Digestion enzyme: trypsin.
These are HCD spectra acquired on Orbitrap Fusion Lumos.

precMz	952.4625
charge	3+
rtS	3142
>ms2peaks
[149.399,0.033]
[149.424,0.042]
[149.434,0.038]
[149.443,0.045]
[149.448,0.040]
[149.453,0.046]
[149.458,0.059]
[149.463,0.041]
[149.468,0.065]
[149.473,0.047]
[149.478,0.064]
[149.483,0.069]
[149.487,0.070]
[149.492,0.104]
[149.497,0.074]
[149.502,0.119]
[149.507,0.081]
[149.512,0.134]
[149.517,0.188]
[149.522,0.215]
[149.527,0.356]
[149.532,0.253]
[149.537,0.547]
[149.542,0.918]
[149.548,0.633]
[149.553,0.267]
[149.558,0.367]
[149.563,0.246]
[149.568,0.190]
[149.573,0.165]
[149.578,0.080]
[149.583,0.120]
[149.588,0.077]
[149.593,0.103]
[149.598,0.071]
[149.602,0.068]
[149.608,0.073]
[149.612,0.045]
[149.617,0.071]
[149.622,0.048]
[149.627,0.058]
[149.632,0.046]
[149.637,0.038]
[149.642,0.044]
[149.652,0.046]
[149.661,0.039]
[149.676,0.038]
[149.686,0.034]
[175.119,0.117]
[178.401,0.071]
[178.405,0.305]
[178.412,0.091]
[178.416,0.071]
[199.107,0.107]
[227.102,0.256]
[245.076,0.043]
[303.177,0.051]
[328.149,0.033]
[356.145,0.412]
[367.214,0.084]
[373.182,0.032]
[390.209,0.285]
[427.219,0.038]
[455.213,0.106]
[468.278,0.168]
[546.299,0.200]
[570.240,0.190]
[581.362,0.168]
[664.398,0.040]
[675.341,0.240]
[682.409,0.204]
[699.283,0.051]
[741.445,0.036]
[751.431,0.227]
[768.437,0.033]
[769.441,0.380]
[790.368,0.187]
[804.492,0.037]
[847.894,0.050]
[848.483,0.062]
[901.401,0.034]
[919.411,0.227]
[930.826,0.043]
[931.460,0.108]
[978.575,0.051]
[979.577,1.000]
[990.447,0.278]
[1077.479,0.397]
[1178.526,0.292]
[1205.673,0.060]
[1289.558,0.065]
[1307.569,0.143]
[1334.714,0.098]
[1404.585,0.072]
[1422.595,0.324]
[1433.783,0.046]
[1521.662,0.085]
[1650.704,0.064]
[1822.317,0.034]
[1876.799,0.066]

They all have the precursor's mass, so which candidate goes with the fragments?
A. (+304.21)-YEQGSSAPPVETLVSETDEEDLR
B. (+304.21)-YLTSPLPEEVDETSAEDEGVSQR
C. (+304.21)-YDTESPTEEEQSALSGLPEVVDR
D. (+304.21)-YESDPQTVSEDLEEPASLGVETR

Choice B ((+304.21)-YLTSPLPEEVDETSAEDEGVSQR). Matched ions (b and y): 2 for A, 23 for B, 2 for C and 2 for D.

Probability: 0.99
Peak labels:
175.119  y1 +R
303.177  y2 +Q
390.209  y3 +S
546.299  y5 +GV
675.341  y6 +E
790.368  y7 +D
919.411  y8 +E
990.447  y9 +A
1077.479  y10 +S
1178.526  y11 +T
1307.569  y12 +E
1422.595  y13 +D
1521.662  y14 +V
1650.704  y15 +E
1876.799  y17 +PE
468.278  b1 +(+304.21)-Y
581.362  b2 +L
682.409  b3 +T
769.441  b4 +S
979.577  b6 +PL
1205.673  b8 +PE
1334.714  b9 +E
1433.783  b10 +V
373.182  y3-NH3
901.401  y8-H2O
1289.558  y12-H2O
1404.585  y13-H2O
664.398  b3-H2O
751.431  b4-H2O
848.483  b5-H2O
741.445  a4
356.145  internal PEE
455.213  internal PEEV
570.240  internal PEEVD
699.283  internal PEEVDE